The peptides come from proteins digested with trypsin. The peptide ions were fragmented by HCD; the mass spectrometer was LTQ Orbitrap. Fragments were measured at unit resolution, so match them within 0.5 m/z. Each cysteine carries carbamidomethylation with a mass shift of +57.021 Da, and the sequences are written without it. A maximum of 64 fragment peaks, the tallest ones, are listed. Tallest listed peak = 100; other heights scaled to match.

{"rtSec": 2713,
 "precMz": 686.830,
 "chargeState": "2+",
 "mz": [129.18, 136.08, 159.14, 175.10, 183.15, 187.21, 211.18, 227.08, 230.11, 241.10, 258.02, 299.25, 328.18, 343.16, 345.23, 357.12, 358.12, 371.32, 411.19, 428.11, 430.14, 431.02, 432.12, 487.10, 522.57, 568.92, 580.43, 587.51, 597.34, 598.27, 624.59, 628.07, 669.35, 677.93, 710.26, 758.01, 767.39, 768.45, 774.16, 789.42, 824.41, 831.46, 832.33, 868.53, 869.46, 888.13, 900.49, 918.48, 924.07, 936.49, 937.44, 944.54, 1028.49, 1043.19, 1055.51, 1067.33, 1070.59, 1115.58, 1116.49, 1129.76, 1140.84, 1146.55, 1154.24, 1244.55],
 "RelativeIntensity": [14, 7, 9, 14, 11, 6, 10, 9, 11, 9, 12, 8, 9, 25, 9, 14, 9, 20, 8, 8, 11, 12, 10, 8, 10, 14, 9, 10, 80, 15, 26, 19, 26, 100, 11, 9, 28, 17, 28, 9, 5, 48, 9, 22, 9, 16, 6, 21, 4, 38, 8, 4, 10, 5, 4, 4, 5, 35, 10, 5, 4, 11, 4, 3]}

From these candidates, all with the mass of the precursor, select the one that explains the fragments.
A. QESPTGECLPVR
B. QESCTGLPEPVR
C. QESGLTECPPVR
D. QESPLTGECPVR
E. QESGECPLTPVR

Candidate B: QESCTGLPEPVR. Counting the matched b and y ions gives 7 for A, 11 for B, 9 for C, 7 for D and 7 for E.

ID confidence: confident
Ion assignments: 175.10 -> y_1, 230.11 -> a_2, 241.10 -> b_2-NH3, 258.02 -> b_2, 328.18 -> b_3-NH3, 345.23 -> b_3, 371.32 -> y_3, 487.10 -> b_4-H2O, 597.34 -> y_5, 598.27 -> y_5 isotope, 677.93 -> p-H2O++, 767.39 -> y_7, 768.45 -> y_7 isotope, 868.53 -> y_8, 869.46 -> y_8 isotope, 1028.49 -> y_9, 1115.58 -> y_10, 1116.49 -> y_10 isotope, 1244.55 -> y_11